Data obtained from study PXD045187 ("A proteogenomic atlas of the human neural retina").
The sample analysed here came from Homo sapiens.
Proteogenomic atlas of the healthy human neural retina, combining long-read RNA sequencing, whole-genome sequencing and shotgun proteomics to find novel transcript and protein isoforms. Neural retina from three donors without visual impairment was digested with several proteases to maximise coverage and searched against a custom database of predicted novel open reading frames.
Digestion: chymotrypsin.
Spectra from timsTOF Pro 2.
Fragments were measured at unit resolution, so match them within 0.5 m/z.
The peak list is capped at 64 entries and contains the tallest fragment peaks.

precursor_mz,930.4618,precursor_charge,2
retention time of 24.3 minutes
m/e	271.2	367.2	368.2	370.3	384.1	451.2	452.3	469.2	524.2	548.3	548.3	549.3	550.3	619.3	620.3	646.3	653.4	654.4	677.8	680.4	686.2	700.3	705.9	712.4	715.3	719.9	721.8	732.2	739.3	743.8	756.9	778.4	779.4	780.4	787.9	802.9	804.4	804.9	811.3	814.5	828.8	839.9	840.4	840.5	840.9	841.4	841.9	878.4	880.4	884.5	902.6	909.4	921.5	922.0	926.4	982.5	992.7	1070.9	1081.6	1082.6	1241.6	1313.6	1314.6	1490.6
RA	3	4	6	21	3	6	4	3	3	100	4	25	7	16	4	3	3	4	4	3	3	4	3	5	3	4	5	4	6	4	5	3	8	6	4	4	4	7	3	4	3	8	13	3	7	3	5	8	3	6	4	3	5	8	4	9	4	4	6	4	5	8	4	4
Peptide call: AAKVPADTEVVC[+57.0215]APPTAY - 99%
Calculated monoisotopic mass: 1858.9135 Da; Bond coverage: 9 of 17; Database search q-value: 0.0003; Cleavage: one end was not made by the enzyme
Fragment matches: y5 at 548.3, b4 at 370.3, y6 at 619.3, b10 at 982.5, y7 at 779.4, b17^2+ at 839.9, y8 at 878.4, b11 at 1081.6, y4 at 451.2, precursor-H2O^2+ at 921.5, b12 at 1241.6, b11 isotope at 1082.6, y6 isotope at 620.3, y14 at 1490.6, b3 at 271.2, b7 at 653.4